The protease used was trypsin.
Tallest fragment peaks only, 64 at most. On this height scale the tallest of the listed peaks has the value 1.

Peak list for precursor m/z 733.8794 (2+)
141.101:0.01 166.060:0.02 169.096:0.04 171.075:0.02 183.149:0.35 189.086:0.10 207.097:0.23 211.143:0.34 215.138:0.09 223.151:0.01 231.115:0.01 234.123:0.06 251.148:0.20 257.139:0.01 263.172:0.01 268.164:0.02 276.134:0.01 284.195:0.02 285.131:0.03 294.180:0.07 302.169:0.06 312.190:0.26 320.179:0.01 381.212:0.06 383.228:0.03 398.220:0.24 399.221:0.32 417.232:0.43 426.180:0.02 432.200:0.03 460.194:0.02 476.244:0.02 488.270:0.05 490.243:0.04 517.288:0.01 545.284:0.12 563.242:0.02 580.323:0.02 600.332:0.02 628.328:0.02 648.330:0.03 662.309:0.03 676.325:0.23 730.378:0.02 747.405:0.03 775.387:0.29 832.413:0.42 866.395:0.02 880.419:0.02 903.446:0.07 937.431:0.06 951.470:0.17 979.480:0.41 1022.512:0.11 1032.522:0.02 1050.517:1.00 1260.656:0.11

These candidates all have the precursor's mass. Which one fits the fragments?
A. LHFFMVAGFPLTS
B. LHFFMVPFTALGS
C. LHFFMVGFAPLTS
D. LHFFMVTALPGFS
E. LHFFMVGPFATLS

C - LHFFMVGFAPLTS.

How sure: firm, 99%
Marked peaks: b9 (1050.517) | y4 (417.232) | b7 (832.413) | b8 (979.480) | internal PL-CO (183.149) | internal PL (211.143) | y4-H2O (399.221) | b6 (775.387) | internal PLT (312.190) | b3 (398.220) | y2 (207.097) | b5 (676.325) | b2 (251.148) | b4 (545.284) | b11 (1260.656) | y2-H2O (189.086) | internal LT (215.138) | internal PLT-H2O (294.180) | y3-H2O (302.169) | y5 (488.270) | internal AP (169.096) | b8++ (490.243) | internal HF (285.131) | a5 (648.330) | internal HFF (432.200) | internal APLT (383.228) | internal FFM (426.180) | internal HFFM (563.242) | internal MV (231.115) | internal GFA (276.134) | internal HF-CO (257.139) | a4 (517.288) | y3 (320.179) | internal AP-CO (141.101) | a2 (223.151)